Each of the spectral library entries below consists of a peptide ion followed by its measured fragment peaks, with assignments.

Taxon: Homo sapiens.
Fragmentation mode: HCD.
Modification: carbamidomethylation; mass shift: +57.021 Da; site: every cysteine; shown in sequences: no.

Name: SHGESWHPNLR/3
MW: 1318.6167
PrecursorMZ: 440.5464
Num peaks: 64
110.07 35 immonium H
120.08 8
122.07 2
129.10 5
130.06 2
136.08 2
141.07 2
150.07 2
152.08 6
158.09 1 y1-NH3
159.08 2 internal-GE-CO
159.09 10 immonium W
166.06 5
167.09 6 internal-HG-CO
175.12 11 y1
179.09 5
187.07 2 internal-GE
195.09 7 internal-HG
197.10 7 a2
200.14 1
207.09 3 b2-H2O
208.07 9
212.10 6 internal-PN
222.10 8
225.10 32 b2
230.06 5
232.06 3
234.10 3
244.17 6
250.15 10 y4++
269.16 4
282.12 3 b3
288.20 1 y2
298.19 2
318.68 8 y5++
319.18 2
324.14 1
353.66 8
370.65 2
379.65 3
385.22 3 y3-NH3
397.17 8
402.25 8 y3
411.17 6 b4
411.54 11 y10+++
422.86 1
423.19 3
455.24 4 y7++
480.19 6
482.27 7 y4-NH3
498.19 2 b5
499.30 100 y4
534.21 2
537.32 8
548.27 13 y9++
569.25 10
597.24 6
636.36 18 y5
656.27 3 a6
666.26 4 b6-H2O
677.36 1
684.27 4 b6
694.33 2
909.47 2 y7
Match probability: 0.99

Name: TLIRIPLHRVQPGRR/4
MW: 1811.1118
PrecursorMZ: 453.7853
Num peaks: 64
110.07 10 immonium H
112.09 7 immonium R-NH3
143.12 5
175.12 43 y1
187.14 100 a2
215.14 20 b2
242.67 5 b4++
253.17 13
330.19 9
335.86 8 y8+++
347.73 6 b6++
356.72 7 y6++
383.28 7 internal-LIR
400.25 7
405.91 14 y10+++
424.27 7
424.52 6
426.25 9 y7-NH3++
428.53 10 y14++++
428.78 7 y14++++ M+1
438.52 6
439.02 6
442.78 28
443.03 24
443.28 30 b11+++
443.60 10 y11+++
445.03 11
445.28 10
449.28 33 precursor-H2O++++
449.53 72 precursor-NH3++++
449.78 56 precursor-NH3++++ M+1
481.30 5
484.33 15 b4
485.29 8 y4
489.97 11
494.78 26 y8-NH3++
503.30 25 y8++
513.32 11
513.66 15
519.33 6
521.99 11
527.34 10
527.66 90
530.32 7
533.34 75 y13+++
546.68 14 b14+++
551.35 11
552.68 24
559.84 8 y9++
565.02 6
565.36 24
565.69 30
571.03 26 y14+++
597.41 21 b5
599.04 6
599.37 10
599.85 16 y10-NH3++
601.33 14
608.37 27 y10++
629.84 17
656.40 6 y11-NH3++
664.91 9 y11++
712.94 6 b12++
807.55 9 b7
Match probability: 0.99